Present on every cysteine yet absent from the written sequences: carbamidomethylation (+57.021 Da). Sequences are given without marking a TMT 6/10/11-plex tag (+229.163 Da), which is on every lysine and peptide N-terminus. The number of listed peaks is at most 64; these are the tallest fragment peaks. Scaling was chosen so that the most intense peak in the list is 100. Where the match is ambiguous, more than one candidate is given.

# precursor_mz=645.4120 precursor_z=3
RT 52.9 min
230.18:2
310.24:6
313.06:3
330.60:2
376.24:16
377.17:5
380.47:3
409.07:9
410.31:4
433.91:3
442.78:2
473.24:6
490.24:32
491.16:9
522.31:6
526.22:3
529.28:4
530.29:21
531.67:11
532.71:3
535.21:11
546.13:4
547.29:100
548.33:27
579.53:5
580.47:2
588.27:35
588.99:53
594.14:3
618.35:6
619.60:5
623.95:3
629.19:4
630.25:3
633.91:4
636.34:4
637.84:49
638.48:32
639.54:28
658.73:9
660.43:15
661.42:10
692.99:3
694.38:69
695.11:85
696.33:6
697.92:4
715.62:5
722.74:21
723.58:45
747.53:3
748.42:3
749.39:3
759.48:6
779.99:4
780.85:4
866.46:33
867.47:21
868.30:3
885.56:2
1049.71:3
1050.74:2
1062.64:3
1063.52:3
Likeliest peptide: PQLQGIPVLVLGNK
Match confidence: firm, 99%
Molecular formula: C84[13C]8H158N20[15N]2O22 | Error: +0.6 ppm | Explained intensity: 55% | Cleavages seen: 7 of 13 | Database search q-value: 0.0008 | Measured neutral mass: 1933.214 Da | Residues the ladder does not order: P1-I6, P7-V8
Interpreted peaks: 376.24 -> y1 | 377.17 -> y1 M+1 | 490.24 -> y2 | 491.16 -> y2 M+1 | 529.28 -> y3-H2O | 530.29 -> y3-NH3 | 531.67 -> b8²⁺ | 535.21 -> y8²⁺ | 547.29 -> y3 | 548.33 -> y3 M+1 | 588.27 -> b9²⁺ | 637.84 -> b10²⁺ | 660.43 -> y4 | 694.38 -> b11²⁺ | 722.74 -> b12²⁺ | 759.48 -> y5 | 779.99 -> b13²⁺ | 866.46 -> b6 | 867.47 -> b6 M+1 | 1062.64 -> b8 | 1063.52 -> b8 M+1

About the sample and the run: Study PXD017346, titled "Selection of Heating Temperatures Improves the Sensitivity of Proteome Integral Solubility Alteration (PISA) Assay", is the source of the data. Sample from Homo sapiens. Experimental condition: material: cell line lysate. Proteolytic enzyme: trypsin. Instrument and fragmentation method: Orbitrap Fusion, CID. Fragment m/z values are accurate only to about 0.5.